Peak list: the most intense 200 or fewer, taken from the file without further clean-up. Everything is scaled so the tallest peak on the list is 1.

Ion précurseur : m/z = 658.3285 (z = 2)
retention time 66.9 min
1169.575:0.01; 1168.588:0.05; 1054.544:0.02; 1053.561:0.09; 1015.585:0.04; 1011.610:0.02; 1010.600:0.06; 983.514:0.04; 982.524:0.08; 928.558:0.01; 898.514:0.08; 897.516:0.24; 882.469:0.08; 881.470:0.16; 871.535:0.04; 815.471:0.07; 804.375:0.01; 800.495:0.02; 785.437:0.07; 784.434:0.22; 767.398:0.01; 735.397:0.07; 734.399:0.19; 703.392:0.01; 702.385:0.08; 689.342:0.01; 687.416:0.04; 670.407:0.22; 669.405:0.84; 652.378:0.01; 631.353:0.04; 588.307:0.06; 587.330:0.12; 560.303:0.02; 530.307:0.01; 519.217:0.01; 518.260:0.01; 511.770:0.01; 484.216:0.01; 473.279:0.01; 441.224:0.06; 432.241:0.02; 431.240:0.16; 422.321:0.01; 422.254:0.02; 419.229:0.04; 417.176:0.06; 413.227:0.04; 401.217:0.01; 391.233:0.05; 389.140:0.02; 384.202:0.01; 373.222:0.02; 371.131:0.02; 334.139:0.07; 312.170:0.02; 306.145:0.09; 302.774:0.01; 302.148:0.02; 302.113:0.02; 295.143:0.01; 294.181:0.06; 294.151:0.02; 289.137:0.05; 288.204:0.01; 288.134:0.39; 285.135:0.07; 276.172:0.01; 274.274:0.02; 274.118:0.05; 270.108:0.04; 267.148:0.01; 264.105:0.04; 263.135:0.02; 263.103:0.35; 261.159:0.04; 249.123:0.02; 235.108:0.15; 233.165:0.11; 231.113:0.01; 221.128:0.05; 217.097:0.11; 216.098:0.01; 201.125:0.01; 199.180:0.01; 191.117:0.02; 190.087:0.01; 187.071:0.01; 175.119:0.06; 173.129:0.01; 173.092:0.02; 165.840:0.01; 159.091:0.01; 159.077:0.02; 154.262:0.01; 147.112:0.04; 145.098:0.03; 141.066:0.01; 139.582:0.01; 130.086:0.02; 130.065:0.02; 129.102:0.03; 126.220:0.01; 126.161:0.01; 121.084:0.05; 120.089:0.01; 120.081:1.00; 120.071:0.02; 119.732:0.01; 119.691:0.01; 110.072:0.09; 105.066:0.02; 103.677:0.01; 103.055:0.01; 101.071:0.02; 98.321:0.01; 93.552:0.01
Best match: FDATFFGVHFK
P(correct): 0.99
Mods: none | Formula: C66H86N14O15 | Calculated monoisotopic mass: 1314.6397 Da | Matched intensity: 47% | Bonds covered: 10 of 10 | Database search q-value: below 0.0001 | From protein: Fatty acid synthase (FASN3, Q7PLB8) | Position in protein: 77-87 | Taxon: Drosophila melanogaster | Order not shown by the fragments: none
Explained peaks:
Imm-F 120.081
b2 263.103
y6 734.399
y7 881.470
y3 431.240
a2 235.108
y5 587.330
a3 306.145
y9 1053.561
Imm-H 110.072
y8 982.524
y7 M+1 882.469
y6 M+1 735.397
b3 334.139
internal HF 285.135
internal FGVH 441.224
b4-H2O 417.176
y2 294.181
Imm-F M+1 121.084
internal TF-CO 221.128
y10 1168.588
y3-H2O 413.227
y1 147.112
b2 M+1 264.105
y1-H2O 129.102
internal AT-CO 145.098
y1-NH3 130.086
y3 M+1 432.241
internal TF 249.123
internal AT 173.092
internal DA 187.071
internal VHF 384.202
y4 530.307
internal TF-H2O 231.113
y2-H2O 276.172
internal FF-CO 267.148
internal FF 295.143
Likely co-fragmented peptide: GTFIIDPNGILR/2 at m/z 658.37, with b2 159.077, y1 175.119, y2 288.204, b4 419.229, y6 669.405, y7 784.434, y8 897.516, y9 1010.600

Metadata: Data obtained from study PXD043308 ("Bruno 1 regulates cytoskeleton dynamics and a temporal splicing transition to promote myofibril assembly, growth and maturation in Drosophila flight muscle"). The biological material was derived from Drosophila melanogaster. Conditions of this sample: material: flight muscle. Protease: trypsin. Fragmentation was carried out by HCD, with Q Exactive HF as the instrument.